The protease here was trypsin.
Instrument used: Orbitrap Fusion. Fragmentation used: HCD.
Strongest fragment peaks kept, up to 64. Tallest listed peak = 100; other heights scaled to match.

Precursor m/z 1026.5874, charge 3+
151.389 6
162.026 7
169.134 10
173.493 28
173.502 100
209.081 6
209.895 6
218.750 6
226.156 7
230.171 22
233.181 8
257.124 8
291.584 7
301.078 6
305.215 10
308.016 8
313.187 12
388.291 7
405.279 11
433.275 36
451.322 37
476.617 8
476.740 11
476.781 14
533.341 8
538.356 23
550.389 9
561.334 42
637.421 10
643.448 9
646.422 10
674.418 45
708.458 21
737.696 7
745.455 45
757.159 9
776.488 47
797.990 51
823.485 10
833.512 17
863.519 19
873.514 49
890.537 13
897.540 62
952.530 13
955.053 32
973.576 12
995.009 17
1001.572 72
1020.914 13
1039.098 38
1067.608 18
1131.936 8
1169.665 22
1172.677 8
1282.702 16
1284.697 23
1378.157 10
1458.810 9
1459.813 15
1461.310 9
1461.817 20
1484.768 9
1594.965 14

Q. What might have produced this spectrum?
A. (tmtpro)-QQLAQQPAN(deam)GAAPLK(tmtpro)EDAVSK(tmtpro)
Match probability: 0.99

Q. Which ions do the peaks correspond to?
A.
  451.322 y_1
  538.356 y_2
  637.421 y_3
  708.458 y_4
  823.485 y_5
  952.530 y_6
  1594.965 y_9
  797.990 y_9 2+
  833.512 y_10 2+
  897.540 y_12 2+
  955.053 y_13 2+
  1039.098 y_15 2+
  433.275 b_1
  561.334 b_2
  674.418 b_3
  745.455 b_4
  873.514 b_5
  1001.572 b_6
  1169.665 b_8
  1284.697 b_9
  405.279 a_1
  533.341 a_2
  646.422 a_3
  973.576 a_6
  1020.914 precursor-NH3 3+
  257.124 internal-QQ
  313.187 internal-QLA
  643.448 internal-PLK(tmtpro)
  305.215 tag ion

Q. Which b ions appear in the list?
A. b1, b2, b3, b4, b5, b6, b8 and b9.